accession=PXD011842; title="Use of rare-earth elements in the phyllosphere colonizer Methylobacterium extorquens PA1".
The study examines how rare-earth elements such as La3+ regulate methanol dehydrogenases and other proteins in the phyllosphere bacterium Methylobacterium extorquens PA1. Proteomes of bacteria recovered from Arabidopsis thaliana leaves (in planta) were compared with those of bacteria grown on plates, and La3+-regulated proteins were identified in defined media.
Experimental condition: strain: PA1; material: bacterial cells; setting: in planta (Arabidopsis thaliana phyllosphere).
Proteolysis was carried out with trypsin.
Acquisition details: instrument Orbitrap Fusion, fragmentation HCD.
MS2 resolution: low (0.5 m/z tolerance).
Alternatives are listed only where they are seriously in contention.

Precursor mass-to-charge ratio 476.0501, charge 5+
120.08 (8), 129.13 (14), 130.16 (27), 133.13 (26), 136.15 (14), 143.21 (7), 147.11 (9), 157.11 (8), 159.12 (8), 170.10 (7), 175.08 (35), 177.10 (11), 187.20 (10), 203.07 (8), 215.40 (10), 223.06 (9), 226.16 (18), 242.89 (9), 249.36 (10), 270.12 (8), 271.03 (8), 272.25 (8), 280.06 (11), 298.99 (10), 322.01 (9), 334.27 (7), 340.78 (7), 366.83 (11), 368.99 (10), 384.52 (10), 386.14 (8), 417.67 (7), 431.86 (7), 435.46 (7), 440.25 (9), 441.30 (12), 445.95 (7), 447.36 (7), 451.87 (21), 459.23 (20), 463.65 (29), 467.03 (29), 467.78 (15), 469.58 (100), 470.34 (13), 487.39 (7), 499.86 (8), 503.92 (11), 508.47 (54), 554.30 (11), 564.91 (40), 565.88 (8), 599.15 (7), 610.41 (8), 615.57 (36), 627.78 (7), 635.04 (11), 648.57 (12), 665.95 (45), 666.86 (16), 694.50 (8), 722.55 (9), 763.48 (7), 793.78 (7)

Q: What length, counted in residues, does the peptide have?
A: Residue count: 20.

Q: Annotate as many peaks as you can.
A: y1 +R = 175.08; y5 = 694.50; y7++ +AH = 451.87; y8++ +L = 508.47; y9++ +L = 564.91; y10++ +T = 615.57; y11++ +T = 665.95; y12++ +L = 722.55; y14++ +AA = 793.78; immonium Y = 136.15; immonium W = 159.12

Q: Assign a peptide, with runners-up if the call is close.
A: EWSYPQAALTTLLAHERPHR (prob. 0.98)

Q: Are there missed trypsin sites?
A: It has none.

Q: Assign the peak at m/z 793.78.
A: Identity of m/z 793.78: y14++ - the last 14 residues (AALTTLLAHERPHR), charge 2+.

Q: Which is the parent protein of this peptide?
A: FAD-dependent monooxygenase (KEC54_21995, A0AAX3WEY8), residues 190 to 209.

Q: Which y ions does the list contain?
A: y1, y5, y7, y8, y9, y10, y11, y12 and y14.